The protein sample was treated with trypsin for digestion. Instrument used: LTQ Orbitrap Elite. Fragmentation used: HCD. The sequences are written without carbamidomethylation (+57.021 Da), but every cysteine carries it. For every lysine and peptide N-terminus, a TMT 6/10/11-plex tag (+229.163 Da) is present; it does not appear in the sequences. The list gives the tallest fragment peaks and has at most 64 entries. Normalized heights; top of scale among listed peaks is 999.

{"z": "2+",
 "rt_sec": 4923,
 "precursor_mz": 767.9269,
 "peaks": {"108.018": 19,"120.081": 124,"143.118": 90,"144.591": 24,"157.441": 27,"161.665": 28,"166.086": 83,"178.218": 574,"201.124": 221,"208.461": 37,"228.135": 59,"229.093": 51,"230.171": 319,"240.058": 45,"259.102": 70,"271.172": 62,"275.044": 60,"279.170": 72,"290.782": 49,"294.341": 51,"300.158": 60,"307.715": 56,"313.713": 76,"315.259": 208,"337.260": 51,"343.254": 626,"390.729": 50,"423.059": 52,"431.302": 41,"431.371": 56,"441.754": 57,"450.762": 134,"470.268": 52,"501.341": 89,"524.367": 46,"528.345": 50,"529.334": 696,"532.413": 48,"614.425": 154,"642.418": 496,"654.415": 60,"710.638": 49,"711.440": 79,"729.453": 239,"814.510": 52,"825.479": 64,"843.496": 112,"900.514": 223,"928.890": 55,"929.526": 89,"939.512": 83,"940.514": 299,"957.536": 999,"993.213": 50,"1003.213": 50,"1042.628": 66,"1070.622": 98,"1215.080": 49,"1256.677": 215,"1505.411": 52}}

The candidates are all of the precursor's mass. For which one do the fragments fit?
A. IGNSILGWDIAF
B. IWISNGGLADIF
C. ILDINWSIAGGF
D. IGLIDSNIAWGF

B: IWISNGGLADIF. Matched fragment ions of the b and y series: 3 for A, 11 for B, 2 for C and 2 for D.

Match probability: 99%
Interpreted peaks: 166.086 [y1], 279.170 [y2], 343.254 [b1], 529.334 [b2], 642.418 [b3], 729.453 [b4], 843.496 [b5], 900.514 [b6], 957.536 [b7], 1070.622 [b8], 1256.677 [b10], 711.440 [b4-H2O], 825.479 [b5-H2O], 940.514 [b7-NH3], 315.259 [a1], 501.341 [a2], 614.425 [a3], 1042.628 [a8], 201.124 [int IS], 228.135 [int GGL], 229.093 [int NGG], 259.102 [int SNG], 300.158 [int LAD], 120.081 [imm(F)], 230.171 [intact tag]